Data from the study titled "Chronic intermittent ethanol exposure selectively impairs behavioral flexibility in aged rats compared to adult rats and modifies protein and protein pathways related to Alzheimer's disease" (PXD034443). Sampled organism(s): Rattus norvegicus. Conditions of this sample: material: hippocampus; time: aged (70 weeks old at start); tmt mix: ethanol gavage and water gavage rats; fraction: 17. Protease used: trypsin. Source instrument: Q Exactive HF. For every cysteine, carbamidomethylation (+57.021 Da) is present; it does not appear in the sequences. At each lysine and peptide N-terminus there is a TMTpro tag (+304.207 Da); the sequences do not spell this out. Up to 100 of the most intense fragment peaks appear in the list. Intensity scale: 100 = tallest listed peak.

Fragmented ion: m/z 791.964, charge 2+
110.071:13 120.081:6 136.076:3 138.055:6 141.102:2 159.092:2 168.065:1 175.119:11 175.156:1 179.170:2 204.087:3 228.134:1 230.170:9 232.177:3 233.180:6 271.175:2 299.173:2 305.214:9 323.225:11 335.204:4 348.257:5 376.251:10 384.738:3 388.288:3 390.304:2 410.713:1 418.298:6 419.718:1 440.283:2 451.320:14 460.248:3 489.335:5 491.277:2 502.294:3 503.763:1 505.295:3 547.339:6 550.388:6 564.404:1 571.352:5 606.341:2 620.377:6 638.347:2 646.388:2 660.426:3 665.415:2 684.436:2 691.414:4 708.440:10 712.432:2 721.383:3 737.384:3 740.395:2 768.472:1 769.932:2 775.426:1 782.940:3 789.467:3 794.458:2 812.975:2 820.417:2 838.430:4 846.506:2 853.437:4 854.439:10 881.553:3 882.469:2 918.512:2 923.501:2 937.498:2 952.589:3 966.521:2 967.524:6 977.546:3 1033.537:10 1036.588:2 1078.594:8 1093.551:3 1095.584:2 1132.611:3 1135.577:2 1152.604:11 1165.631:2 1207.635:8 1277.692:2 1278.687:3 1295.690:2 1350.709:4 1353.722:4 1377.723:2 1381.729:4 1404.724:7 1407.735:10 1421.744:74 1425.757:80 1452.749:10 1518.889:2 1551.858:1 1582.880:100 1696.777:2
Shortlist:
1. LELEEDVK, probability 0.90
Modifications: only the fixed ones
Molecular formula: C58[13C]14H121N11[15N]4O23
Share of listed intensity explained: 12%
Bond coverage: 7 of 7
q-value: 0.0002
Observed mass: 1581.913 Da
Stretches of unproven order: none
Peak assignments: y(1) at 451.32, b(6) at 1033.54, whole tag at 305.21, b(2) at 547.34, y(2) at 550.39, b(1) at 418.30, b(7) at 1132.61, b(4) at 789.47, b(3) at 660.43, b(5) at 918.51, y(3) at 665.42, y(5) at 923.50, a(1) at 390.30, y(7) at 1165.63, y(4) at 794.46, y(6) at 1036.59